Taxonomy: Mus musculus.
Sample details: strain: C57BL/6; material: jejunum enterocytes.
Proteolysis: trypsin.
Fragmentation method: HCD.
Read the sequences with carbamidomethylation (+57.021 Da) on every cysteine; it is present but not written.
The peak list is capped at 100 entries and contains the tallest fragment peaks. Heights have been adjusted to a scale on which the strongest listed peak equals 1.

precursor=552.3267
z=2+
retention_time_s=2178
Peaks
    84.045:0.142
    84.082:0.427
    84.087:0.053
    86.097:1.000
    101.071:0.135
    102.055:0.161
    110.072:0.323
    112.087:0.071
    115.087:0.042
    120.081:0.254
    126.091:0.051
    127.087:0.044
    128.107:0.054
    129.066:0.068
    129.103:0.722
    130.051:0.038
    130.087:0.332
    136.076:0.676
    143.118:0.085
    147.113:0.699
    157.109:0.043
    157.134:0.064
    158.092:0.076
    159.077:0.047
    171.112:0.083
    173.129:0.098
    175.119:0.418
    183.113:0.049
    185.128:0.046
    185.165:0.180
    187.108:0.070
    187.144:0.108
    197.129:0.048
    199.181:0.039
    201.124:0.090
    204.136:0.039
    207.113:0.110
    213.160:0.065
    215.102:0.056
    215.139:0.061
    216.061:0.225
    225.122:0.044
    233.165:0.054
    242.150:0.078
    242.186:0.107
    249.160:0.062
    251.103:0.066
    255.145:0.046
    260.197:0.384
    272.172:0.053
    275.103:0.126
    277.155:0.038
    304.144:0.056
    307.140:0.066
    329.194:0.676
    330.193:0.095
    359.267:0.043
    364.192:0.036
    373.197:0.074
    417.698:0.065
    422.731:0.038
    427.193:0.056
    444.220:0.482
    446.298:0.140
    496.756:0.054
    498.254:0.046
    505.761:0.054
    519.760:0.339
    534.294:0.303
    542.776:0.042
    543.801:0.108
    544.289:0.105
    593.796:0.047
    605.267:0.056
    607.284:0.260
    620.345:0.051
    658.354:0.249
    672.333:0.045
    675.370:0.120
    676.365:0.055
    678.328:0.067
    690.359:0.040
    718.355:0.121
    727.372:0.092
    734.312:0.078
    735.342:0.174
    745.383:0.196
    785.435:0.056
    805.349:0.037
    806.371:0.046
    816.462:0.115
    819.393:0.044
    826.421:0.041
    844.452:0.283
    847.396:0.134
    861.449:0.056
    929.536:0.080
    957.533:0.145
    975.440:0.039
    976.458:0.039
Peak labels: [(147.113, "y1 +K"), (260.197, "y2 +L"), (359.267, "y3 +V"), (446.298, "y4 +S"), (658.354, "b6"), (745.383, "b7 +S"), (373.197, "b7^2"), (844.452, "b8 +V"), (422.731, "b8^2"), (957.533, "b9 +L"), (129.103, "y1-18"), (130.087, "y1-17"), (242.186, "y2-18"), (929.536, "y9-18"), (727.372, "b7-18"), (364.192, "b7-18^2"), (816.462, "a8"), (84.082, "imm K-17"), (86.097, "imm L/I"), (112.087, "imm R-17")]
Putative peptide: RLSSVDSVLK
Estimated confidence: 60%
Next best: none close